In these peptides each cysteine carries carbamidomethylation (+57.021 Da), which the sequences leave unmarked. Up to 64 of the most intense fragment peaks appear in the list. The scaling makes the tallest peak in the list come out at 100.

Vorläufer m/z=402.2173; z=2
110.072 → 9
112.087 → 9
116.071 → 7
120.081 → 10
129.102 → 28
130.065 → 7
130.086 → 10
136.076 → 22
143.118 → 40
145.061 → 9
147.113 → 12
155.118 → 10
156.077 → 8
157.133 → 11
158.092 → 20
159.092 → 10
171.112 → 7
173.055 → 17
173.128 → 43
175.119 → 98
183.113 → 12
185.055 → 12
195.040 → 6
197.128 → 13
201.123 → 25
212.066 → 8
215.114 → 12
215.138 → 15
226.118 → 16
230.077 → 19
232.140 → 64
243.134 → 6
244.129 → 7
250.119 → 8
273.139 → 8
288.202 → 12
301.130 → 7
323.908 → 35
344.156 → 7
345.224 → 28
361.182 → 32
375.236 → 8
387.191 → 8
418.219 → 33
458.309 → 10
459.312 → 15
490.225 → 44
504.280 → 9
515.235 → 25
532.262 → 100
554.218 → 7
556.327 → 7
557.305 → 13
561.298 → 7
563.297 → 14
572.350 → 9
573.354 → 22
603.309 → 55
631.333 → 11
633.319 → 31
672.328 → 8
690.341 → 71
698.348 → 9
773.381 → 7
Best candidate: LSLEGER [0.60] or LSLEADR [0.30]
Different peptides fit this precursor.
Fragment annotation (top candidate): y_1 175.119; y_6 690.341; y_5 603.309; y_4 490.225; a_2 173.128; y_3 361.182; b_2 201.123; y_1-NH3 158.092; b_2-H2O 183.113; Imm-R-NH3 112.087; y_6-H2O 672.328; y_3-NH3 344.156

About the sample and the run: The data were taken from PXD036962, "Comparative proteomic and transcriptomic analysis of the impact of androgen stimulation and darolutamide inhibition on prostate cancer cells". Species sampled: Homo sapiens. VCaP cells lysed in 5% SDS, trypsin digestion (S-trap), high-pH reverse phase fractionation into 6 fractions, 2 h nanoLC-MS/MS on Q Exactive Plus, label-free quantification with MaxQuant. Recorded for this sample: strain: VCaP; material: prostate cancer cell line. The digestion used trypsin. Acquisition: HCD on Q Exactive Plus.